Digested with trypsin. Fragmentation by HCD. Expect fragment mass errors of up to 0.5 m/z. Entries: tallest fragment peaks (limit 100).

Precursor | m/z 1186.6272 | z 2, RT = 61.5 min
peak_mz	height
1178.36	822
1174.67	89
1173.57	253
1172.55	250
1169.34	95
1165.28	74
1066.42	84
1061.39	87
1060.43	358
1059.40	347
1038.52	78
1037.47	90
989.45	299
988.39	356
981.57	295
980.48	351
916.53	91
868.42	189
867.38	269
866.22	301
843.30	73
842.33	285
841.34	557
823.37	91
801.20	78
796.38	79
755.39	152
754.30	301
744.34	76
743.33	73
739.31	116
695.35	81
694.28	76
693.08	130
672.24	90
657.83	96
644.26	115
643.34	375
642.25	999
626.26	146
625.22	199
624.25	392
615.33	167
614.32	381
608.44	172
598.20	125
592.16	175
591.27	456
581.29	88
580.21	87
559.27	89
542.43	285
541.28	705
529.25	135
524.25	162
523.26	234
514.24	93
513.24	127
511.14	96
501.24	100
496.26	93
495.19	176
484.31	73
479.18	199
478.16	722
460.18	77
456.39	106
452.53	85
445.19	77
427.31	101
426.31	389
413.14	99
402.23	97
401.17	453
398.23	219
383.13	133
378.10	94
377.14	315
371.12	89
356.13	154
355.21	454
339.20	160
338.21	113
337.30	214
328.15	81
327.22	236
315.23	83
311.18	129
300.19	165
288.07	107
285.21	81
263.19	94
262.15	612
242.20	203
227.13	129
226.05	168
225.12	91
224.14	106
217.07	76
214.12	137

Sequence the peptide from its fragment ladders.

The precursor sits at m/z 1186.6272 with charge 2+, so the neutral mass is 2371.240 Da.

Start at 19.018 (water plus a proton) and follow the y series from the C-terminus:
y2 262.15: +243.13 = a gap that fits D + K/Q, or E + N, or G + W, or R + S (order open)
y3 377.14: +114.99 = D
y4 478.16: +101.02 = T
y5 591.27: +113.11 = L/I
y6 754.30: +163.03 = Y
y7 841.34: +87.04 = S
y8 988.39: +147.05 = F
y9 1059.40: +71.01 = A
y10 1172.55: +113.15 = L/I
Delta mass, final y ion to intact peptide (MH+): 1199.70 = unidentified residues

b ions, from the N-terminus, starting at a proton (1.007):
b2 242.20: +241.19 = a gap that fits K/Q + L/I (order open)
b3 355.21: +113.01 = L/I
b4 426.31: +71.10 = A
b5 541.28: +114.97 = D
b6 642.25: +100.97 = T
b7 739.31: +97.06 = P
b8 796.38: +57.07 = G
b10 980.48: +184.10 = a gap that fits A + L/I, or P + S (order open)
b11 1037.47: +56.99 = G

Given the precursor mass, the b ion at 1037.47 and the y ion at 1172.55 break bonds that are 163.23 apart: Y

From these steps alone: {241.19}LADTPG{184.10}GYLAFSYLTD{243.13}. Each L may be isoleucine.

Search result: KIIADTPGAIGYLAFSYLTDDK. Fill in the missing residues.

The gap of 241.19 is KI, calculated 241.179.
The gap of 184.10 is AI, calculated 184.121.
The gap of 243.13 is DK, calculated 243.122.
The whole peptide comes to 2371.231 Da, against 2371.240 measured.

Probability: 0.99
Identified fragments: a2 at 214.12, b2-H2O at 224.14, b2 at 242.20, y2 at 262.15, a3 at 327.22, b3-H2O at 337.30, b3 at 355.21, b3 isotope at 356.13, y3 at 377.14, y3 isotope at 378.10, a4 at 398.23, b4 at 426.31, b4 isotope at 427.31, y4-H2O at 460.18, y4 at 478.16, y4 isotope at 479.18, a5 at 513.24, b5-H2O at 523.26, b5 at 541.28, b5 isotope at 542.43, y5 at 591.27, y5 isotope at 592.16, a6 at 614.32, b6-H2O at 624.25, b6 at 642.25, b6 isotope at 643.34, b7 at 739.31, y13-H2O^2 at 744.34, y6 at 754.30, y6 isotope at 755.39, b8 at 796.38, y7-H2O at 823.37, y7 at 841.34, y7 isotope at 842.33, y16^2 at 866.22, y17^2 at 916.53, b10 at 980.48, y8 at 988.39, b11 at 1037.47, y9 at 1059.40, y10 at 1172.55